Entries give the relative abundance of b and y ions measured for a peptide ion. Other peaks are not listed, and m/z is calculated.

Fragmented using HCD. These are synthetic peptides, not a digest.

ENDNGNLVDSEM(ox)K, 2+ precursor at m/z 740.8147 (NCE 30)
625.250 / 100 [y5]
724.318 / 74 [y6]
837.402 / 41 [y7]
510.223 / 38 [y4]
1008.467 / 33 [y9]
294.148 / 31 [y2]
951.445 / 16 [y8]
1237.536 / 16 [y11]
1122.510 / 15 [y10]
147.113 / 12 [y1]
244.093 / 11 [b2]
359.120 / 7 [b3]
423.191 / 6 [y3]
676.293 / 4 [y12^2]
619.272 / 3 [y11^2]
757.311 / 3 [b7]

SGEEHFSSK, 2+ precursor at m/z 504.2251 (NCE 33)
468.245 / 100 [y4]
605.304 / 88 [y5]
321.177 / 77 [y3]
460.709 / 77 [y8^2]
145.061 / 71 [b2]
147.113 / 69 [y1]
734.347 / 62 [y6]
234.145 / 58 [y2]
540.205 / 53 [b5]
274.103 / 42 [b3]
687.273 / 40 [b6]
863.389 / 28 [y7]
920.411 / 27 [y8]
774.305 / 26 [b7]
303.156 / 19 [y5^2]
367.677 / 13 [y6^2]
432.198 / 13 [y7^2]
861.337 / 8 [b8]
403.146 / 6 [b4]

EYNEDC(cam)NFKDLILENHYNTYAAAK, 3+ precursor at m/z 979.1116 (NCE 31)
147.113 / 100 [y1]
218.150 / 100 [y2]
901.441 / 78 [y8]
1288.555 / 77 [b20^2]
289.187 / 60 [y3]
360.224 / 57 [y4]
738.378 / 51 [y7]
293.113 / 43 [b2]
1038.500 / 39 [y9]
1394.670 / 39 [y12]
519.754 / 38 [y9^2]
1152.543 / 34 [y10]
1281.586 / 30 [y11]
576.775 / 27 [y10^2]
697.839 / 26 [y12^2]
407.156 / 25 [b3]
523.287 / 19 [y5]
624.335 / 19 [y6]
932.484 / 19 [y16^2]
868.436 / 16 [y15^2]
536.199 / 14 [b4]
641.297 / 13 [y11^2]
1143.055 / 13 [y19^2]
754.381 / 12 [y13^2]
810.923 / 10 [y14^2]
1200.568 / 10 [y20^2]
651.226 / 9 [b5]
1006.018 / 9 [y17^2]
1156.500 / 9 [b18^2]
1541.658 / 9 [b12]
658.248 / 8 [b10^2]
1507.754 / 8 [y13]
892.396 / 6 [b14^2]
1072.368 / 6 [b8]
1324.074 / 5 [b21^2]
1783.784 / 5 [b14]